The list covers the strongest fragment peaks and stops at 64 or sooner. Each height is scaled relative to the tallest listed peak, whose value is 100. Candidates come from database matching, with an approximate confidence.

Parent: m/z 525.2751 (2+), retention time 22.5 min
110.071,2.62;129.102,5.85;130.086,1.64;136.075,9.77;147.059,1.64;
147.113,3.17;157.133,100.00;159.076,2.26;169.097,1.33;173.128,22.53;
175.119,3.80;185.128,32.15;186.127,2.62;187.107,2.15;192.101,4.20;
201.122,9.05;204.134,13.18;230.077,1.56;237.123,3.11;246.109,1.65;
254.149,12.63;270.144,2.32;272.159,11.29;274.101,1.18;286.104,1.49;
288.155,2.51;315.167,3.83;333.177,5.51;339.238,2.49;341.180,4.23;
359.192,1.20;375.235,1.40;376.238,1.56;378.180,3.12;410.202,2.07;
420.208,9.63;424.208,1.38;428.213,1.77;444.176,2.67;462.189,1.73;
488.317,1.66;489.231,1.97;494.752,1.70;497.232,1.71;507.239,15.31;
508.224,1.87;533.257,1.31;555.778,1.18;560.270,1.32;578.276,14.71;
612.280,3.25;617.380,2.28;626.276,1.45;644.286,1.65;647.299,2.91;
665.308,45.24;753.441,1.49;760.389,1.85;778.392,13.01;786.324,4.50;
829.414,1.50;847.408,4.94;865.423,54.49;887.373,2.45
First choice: AISLSASSEGK, 99%
Elemental formula: C43H76N12O18 | Precursor mass error: -4.2 ppm | Share of listed intensity explained: 83% | Backbone bonds with an ion: 9 of 10
Interpreted peaks:
129.102: y1-H2O
130.086: y1-NH3
147.113: y1
157.133: a2
159.076: SA internal
173.128: IS-CO internal
185.128: b2
187.107: y2-NH3
201.122: IS internal
204.134: y2
246.109: SAS internal
254.149: b3-H2O
270.144: SLS-H2O internal
272.159: b3
274.101: SEG internal
288.155: SLS internal
315.167: y3-H2O
333.177: y3
359.192: SLSA internal
420.208: y4
424.208: y9-H2O++
489.231: y5-H2O
507.239: y5
560.270: y6-H2O
578.276: y6
647.299: y7-H2O
665.308: y7
760.389: y8-H2O
778.392: y8
847.408: y9-H2O
865.423: y9

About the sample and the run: Proteolysis was carried out with trypsin. Acquisition: HCD on Orbitrap Exploris 480.